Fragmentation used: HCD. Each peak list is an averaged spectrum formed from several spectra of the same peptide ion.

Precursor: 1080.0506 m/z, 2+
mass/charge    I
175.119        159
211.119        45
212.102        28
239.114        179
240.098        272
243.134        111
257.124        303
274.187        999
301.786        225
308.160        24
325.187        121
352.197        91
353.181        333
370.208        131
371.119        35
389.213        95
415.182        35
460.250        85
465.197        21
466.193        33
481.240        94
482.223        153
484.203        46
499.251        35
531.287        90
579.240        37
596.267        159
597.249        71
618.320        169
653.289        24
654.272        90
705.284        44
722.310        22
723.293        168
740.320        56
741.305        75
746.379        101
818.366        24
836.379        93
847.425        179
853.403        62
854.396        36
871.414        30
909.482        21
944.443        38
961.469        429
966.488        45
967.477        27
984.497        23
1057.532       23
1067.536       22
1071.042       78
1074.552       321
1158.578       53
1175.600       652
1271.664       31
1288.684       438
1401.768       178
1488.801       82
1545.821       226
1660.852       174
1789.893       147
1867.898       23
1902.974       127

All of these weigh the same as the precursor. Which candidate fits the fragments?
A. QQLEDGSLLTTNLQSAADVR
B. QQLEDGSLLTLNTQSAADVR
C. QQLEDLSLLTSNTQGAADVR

B, which is QQLEDGSLLTLNTQSAADVR. b and y ions matched: 21 for A, 23 for B and 12 for C.

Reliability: 99%
Ions assigned:
175.119: y1+
239.114: b2-H2O+
240.098: b2-NH3+
243.134: int(LE)
257.124: b2+
274.187: y2+
352.197: b3-H2O+
353.181: b3-NH3+
370.208: b3+
389.213: y3+
415.182: int(LEDG)
460.250: y4+
481.240: b4-H2O+
482.223: b4-NH3+
499.251: b4+
531.287: y5+
596.267: b5-H2O+
597.249: b5-NH3+
618.320: y6+
653.289: b6-H2O+
654.272: b6-NH3+
740.320: b7-H2O+
741.305: b7-NH3+
746.379: y7+
847.425: y8+
853.403: b8-H2O+
854.396: b8-NH3+
871.414: b8+
944.443: y9-NH3+
961.469: y9+
966.488: b9-H2O+
967.477: b9-NH3+
984.497: b9+
1057.532: y10-NH3+
1067.536: b10-H2O+
1071.042: precursor-H2O++
1074.552: y10+
1158.578: y11-NH3+
1175.600: y11+
1271.664: y12-NH3+
1288.684: y12+
1401.768: y13+
1488.801: y14+
1545.821: y15+
1660.852: y16+
1789.893: y17+
1867.898: b18-H2O+
1902.974: y18+